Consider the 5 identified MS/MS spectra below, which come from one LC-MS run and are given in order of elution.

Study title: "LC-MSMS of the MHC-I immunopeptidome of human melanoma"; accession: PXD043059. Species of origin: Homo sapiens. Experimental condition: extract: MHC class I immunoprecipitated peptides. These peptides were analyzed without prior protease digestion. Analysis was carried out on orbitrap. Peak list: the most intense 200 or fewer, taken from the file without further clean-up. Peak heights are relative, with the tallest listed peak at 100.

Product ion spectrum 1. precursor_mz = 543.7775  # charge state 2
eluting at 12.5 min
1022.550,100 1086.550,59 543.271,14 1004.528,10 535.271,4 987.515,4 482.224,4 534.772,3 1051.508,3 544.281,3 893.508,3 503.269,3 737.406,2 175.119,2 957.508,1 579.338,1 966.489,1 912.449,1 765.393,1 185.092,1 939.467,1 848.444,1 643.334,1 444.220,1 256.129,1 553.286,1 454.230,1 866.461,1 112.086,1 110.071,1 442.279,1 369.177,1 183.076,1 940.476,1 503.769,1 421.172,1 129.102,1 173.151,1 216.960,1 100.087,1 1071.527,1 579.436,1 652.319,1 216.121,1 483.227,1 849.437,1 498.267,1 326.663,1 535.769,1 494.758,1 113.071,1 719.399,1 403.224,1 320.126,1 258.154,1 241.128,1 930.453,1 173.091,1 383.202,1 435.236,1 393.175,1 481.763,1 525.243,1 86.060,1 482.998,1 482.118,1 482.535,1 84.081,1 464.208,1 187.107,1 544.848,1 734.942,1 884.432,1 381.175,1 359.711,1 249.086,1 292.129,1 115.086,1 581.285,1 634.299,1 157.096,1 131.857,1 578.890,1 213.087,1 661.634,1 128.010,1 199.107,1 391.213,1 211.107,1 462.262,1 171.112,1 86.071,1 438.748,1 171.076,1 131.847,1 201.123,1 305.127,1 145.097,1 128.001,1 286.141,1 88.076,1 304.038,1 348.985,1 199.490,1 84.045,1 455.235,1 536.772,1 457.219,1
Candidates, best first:
- EASRHAIM(ox)R | 90%
Matched intensity: 35%; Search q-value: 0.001; Residues whose order the peaks leave open: A2-R4
Annotation: precursor = 1086.550; precursor-NH3++ = 535.271; precursor-H2O++ = 534.772; y8-CH4SO = 893.508; a7 = 737.406; y1 = 175.119; y8 = 957.508; y5-CH4SO = 579.338; b8 = 912.449; b7 = 765.393; y5 = 643.334; b4 = 444.220; a5 = 553.286; imm. R-NH3 = 112.086; imm. H = 110.071; y4-CH4SO = 442.279; b2-H2O = 183.076; b6 = 652.319; b6++ = 326.663; precursor-NH3++ 13C = 535.769; y2-CH4SO = 258.154; a2 = 173.091; b7++ = 383.202; y3 = 435.236; b5 = 581.285; b6-H2O = 634.299; y2-NH3 = 305.127; imm. E-H2O = 84.045

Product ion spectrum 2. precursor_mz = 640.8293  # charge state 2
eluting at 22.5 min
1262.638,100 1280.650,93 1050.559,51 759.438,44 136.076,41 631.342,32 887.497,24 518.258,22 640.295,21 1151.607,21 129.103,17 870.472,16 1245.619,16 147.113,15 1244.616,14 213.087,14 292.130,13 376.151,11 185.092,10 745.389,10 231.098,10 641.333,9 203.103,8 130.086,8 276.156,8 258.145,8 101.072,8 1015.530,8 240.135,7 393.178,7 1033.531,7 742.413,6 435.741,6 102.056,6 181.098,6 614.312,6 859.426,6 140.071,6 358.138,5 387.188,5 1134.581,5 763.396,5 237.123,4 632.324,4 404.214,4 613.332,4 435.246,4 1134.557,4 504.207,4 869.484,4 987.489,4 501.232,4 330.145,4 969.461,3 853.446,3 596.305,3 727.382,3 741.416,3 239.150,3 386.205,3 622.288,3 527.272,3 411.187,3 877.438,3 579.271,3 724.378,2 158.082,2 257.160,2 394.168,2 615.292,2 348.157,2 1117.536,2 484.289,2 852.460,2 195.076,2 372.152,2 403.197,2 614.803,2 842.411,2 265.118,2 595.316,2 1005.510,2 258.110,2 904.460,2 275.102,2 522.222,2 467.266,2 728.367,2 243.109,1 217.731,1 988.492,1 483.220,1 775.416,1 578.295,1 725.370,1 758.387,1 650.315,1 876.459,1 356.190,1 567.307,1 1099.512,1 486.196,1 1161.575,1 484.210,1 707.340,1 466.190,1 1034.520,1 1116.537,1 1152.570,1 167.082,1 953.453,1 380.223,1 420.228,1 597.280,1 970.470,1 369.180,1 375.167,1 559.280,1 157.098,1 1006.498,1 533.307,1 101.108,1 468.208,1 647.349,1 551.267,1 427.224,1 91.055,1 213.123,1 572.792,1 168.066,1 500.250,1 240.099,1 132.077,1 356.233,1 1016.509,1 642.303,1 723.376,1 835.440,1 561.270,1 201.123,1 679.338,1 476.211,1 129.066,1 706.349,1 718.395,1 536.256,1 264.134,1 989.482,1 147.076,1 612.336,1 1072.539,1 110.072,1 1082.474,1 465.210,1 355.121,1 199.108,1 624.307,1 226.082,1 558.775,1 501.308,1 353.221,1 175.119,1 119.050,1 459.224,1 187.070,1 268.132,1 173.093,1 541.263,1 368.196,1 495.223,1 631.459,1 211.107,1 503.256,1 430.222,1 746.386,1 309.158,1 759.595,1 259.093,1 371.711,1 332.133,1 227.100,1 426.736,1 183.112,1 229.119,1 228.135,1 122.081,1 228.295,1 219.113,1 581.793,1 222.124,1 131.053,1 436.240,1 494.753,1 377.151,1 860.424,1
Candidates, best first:
- ETYQKLNQEK | 99%
Matched intensity: 65%; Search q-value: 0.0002; Residues whose order the peaks leave open: none
Annotation: precursor = 1280.650; y8 = 1050.559; y6 = 759.438; imm. Y = 136.076; y5 = 631.342; y7 = 887.497; y4 = 518.258; y9 = 1151.607; y1-H2O = 129.103; y7-NH3 = 870.472; y1 = 147.113; b2-H2O = 213.087; int. YQ = 292.130; b3-H2O = 376.151; b6-H2O = 745.389; b2 = 231.098; a2 = 203.103; y1-NH3 = 130.086; y2 = 276.156; y2-H2O = 258.145; imm. Q = 101.072; int. TYQ = 393.178; y8-NH3 = 1033.531; y6-NH3 = 742.413; y7-NH3++ = 435.741; a1 = 102.056; y5-NH3 = 614.312; b7-H2O = 859.426; y3-NH3 = 387.188; y9-NH3 = 1134.581; b6 = 763.396; int. TY-CO = 237.123; y3 = 404.214; y5-H2O = 613.332; y7-H2O++ = 435.246; b4-H2O = 504.207; y7-H2O = 869.484; b8-H2O = 987.489; y4-NH3 = 501.232; y3-H2O = 386.205; b7 = 877.438; int. QK = 257.160; int. QKLN = 484.289; int. NQE = 372.152; int. TY = 265.118; b8 = 1005.510; int. QE = 258.110; b4 = 522.222; int. NQ = 243.109; b8-H2O 13C = 988.492; b5 = 650.315; y9-H2O++ = 567.307; b9-H2O = 1116.537; y6++ = 380.223; int. TYQ-H2O = 375.167; int. YQKL = 533.307; imm. K = 101.108; y4-H2O = 500.250; int. QE-H2O = 240.099; int. YQ-CO = 264.134; b9-H2O++ = 558.775; b8++ = 503.256; b7-H2O++ = 430.222; b6-H2O 13C = 746.386; y6-NH3++ = 371.711; int. LN = 228.135; y7-NH3++ 13C = 436.240; b3-H2O 13C = 377.151; b7-H2O 13C = 860.424

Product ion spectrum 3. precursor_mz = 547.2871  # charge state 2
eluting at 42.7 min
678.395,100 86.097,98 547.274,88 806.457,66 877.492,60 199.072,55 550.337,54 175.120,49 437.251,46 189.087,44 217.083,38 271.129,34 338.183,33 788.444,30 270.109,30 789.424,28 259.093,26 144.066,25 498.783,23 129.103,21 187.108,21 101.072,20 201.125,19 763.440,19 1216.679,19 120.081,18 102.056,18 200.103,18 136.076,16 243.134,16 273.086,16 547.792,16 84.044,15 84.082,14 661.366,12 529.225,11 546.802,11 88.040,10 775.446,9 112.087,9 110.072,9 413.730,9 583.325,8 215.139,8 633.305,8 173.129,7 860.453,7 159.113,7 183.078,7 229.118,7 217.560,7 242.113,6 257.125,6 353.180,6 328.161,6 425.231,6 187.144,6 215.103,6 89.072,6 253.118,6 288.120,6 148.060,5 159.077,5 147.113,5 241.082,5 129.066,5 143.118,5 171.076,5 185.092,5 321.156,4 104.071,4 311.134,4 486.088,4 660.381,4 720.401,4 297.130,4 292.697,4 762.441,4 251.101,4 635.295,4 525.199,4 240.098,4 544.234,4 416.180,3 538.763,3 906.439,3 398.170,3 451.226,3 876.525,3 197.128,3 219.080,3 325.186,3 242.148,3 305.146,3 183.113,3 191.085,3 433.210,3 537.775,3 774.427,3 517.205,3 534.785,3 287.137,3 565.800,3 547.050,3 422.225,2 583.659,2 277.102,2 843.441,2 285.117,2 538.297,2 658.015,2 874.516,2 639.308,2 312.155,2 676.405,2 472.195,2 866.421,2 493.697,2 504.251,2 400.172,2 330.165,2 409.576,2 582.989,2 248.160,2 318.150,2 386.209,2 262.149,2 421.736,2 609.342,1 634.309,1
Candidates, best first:
- DTAQQIVYR | 99%
Matched intensity: 52%; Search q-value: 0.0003; Residues whose order the peaks leave open: D1-T2
Annotation: y5 = 678.395; imm. L/I = 86.097; y6 = 806.457; y7 = 877.492; b2-H2O = 199.072; y4 = 550.337; y1 = 175.120; y3 = 437.251; a2 = 189.087; b2 = 217.083; y2 = 338.183; b3-H2O = 270.109; y6-NH3 = 789.424; imm. Q = 101.072; int. AQ = 200.103; imm. Y = 136.076; imm. Q-NH3 = 84.044; y5-NH3 = 661.366; a1 = 88.040; imm. R-NH3 = 112.087; int. QQ = 257.125; int. AQQ = 328.161; b3 = 288.120; y2-NH3 = 321.156; b5 = 544.234; b4 = 416.180; b4-H2O = 398.170; b6-H2O = 639.308

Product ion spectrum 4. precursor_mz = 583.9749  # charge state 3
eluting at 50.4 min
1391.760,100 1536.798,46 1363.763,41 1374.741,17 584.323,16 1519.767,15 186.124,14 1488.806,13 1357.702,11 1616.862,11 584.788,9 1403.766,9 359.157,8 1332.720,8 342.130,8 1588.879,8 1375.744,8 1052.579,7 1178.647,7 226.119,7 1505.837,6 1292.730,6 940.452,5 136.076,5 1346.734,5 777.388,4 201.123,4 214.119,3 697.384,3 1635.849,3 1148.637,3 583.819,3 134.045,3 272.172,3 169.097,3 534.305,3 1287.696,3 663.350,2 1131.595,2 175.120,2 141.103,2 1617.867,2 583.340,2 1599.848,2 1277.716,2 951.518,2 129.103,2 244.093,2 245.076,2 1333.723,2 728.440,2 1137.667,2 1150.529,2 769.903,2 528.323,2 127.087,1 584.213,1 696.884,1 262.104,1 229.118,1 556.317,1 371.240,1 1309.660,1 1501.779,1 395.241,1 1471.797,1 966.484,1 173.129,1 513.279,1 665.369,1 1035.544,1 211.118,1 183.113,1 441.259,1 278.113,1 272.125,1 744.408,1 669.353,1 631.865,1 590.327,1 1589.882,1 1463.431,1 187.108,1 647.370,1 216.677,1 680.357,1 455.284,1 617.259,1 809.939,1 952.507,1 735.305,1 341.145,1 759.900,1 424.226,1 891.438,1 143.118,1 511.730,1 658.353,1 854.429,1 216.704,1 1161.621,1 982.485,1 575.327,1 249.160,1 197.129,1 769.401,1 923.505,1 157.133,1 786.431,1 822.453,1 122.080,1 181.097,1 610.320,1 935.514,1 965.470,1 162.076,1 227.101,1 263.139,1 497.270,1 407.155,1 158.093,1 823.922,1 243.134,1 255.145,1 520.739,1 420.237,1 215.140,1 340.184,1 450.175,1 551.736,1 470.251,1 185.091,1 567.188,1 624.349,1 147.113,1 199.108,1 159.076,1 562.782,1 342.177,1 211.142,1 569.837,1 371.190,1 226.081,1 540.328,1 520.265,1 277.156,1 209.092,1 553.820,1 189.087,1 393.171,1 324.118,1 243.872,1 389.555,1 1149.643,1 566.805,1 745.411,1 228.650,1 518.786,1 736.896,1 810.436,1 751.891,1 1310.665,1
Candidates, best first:
- NVARPMVQRLPEPQD | 99%
Matched intensity: 64%; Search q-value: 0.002; Residues whose order the peaks leave open: N1-V2, A3-R4, P5-M6, V7-Q8, L10-P11
Annotation: b12 = 1391.760; y13 = 1536.798; a12 = 1363.763; b12-NH3 = 1374.741; y13-NH3 = 1519.767; a2 = 186.124; b13 = 1488.806; b14 = 1616.862; y3 = 359.157; y3-NH3 = 342.130; a14 = 1588.879; b12-NH3 13C = 1375.744; b9 = 1052.579; int. PQ = 226.119; b2 = 214.119; b10-NH3 = 1148.637; y1 = 134.045; b14 13C = 1617.867; b14-NH3 = 1599.848; y2-H2O = 244.093; y2-NH3 = 245.076; y2 = 262.104; y11 = 1309.660; b13-NH3 = 1471.797; b9-NH3 = 1035.544; b4 = 441.259; b6 = 669.353; b11++ = 631.865; a14 13C = 1589.882; y3-H2O = 341.145; y13-H2O++ = 759.900; b4-NH3 = 424.226; y7 = 854.429; y8-NH3 = 965.470; int. PE = 227.101; int. PE-CO = 199.108; int. LP = 211.142; int. PE-H2O = 209.092; b10-NH3 13C = 1149.643; y11 13C = 1310.665

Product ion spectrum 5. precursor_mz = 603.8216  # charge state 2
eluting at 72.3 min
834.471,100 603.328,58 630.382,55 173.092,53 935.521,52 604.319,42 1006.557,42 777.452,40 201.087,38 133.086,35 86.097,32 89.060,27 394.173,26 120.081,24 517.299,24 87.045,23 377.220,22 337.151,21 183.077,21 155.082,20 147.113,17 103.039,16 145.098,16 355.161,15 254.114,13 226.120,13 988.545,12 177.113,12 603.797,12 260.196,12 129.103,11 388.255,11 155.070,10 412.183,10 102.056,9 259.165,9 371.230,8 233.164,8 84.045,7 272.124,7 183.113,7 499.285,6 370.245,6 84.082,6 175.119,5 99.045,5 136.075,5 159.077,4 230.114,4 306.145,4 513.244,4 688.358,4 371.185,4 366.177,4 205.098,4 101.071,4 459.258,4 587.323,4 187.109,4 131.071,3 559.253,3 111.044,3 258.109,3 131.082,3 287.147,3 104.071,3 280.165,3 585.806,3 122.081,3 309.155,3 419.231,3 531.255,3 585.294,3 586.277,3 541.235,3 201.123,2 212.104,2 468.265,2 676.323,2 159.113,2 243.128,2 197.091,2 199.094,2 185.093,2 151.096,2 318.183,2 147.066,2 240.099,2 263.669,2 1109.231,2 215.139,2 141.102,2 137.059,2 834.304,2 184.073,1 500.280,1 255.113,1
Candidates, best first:
- EAATGFLEQLK | 99%
Matched intensity: 58%; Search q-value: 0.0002; Residues whose order the peaks leave open: E1-A2
Annotation: y7 = 834.471; y5 = 630.382; a2 = 173.092; y8 = 935.521; y9 = 1006.557; y6 = 777.452; b2 = 201.087; imm. L/I = 86.097; imm. F = 120.081; y4 = 517.299; b2-H2O = 183.077; y1 = 147.113; b4-H2O = 355.161; b3-H2O = 254.114; y9-H2O = 988.545; y2 = 260.196; y1-H2O = 129.103; y3 = 388.255; b5-H2O = 412.183; a1 = 102.056; y3-NH3 = 371.230; imm. E-H2O = 84.045; b3 = 272.124; y4-H2O = 499.285; y3-H2O = 370.245; imm. K-NH3 = 84.082; int. TG = 159.077; int. ATG = 230.114; int. TGF = 306.145; int. GF = 205.098; imm. Q = 101.071; y8-H2O++ = 459.258; b6-H2O = 559.253; int. EQ = 258.109; int. TG-CO = 131.082; int. TGFL = 419.231; int. ATG-H2O = 212.104; y8++ = 468.265; int. GFL = 318.183; int. EQ-H2O = 240.099